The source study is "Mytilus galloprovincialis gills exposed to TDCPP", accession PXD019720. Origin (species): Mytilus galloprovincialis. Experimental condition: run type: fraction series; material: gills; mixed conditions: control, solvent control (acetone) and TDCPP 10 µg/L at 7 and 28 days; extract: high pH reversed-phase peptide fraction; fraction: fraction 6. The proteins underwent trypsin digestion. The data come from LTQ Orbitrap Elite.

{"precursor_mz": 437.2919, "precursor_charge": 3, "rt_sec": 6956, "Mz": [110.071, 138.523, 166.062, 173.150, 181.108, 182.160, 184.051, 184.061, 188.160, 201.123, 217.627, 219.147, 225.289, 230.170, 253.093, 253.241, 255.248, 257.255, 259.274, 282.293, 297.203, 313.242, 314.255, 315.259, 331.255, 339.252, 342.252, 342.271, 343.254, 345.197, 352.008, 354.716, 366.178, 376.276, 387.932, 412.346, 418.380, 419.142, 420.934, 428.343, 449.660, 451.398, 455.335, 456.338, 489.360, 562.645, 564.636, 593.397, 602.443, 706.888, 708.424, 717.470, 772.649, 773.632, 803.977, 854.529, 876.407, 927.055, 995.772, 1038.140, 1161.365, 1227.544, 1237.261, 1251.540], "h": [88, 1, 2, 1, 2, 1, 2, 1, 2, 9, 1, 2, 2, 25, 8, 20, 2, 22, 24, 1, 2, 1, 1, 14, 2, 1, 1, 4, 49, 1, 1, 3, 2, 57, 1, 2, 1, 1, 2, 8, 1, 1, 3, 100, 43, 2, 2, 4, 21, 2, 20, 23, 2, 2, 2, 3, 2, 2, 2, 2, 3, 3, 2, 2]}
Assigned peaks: 376.276 = y(1), 489.360 = y(2), 602.443 = y(3), 717.470 = y(4), 854.529 = y(5), 343.254 = b(1), 456.338 = b(2), 593.397 = b(3), 297.203 = b(3)++, 708.424 = b(4), 354.716 = b(4)++, 315.259 = a(1), 428.343 = a(2), 253.093 = internal HD, 366.178 = internal IHD, 110.071 = H immonium, 230.170 = tag ion
Possible peptides:
* [TMT6plex]-IIHDLIK[TMT6plex]	75%
* [TMT6plex]-LIHDLLK[TMT6plex]	20%
Precursor neutral mass: 1308.854 Da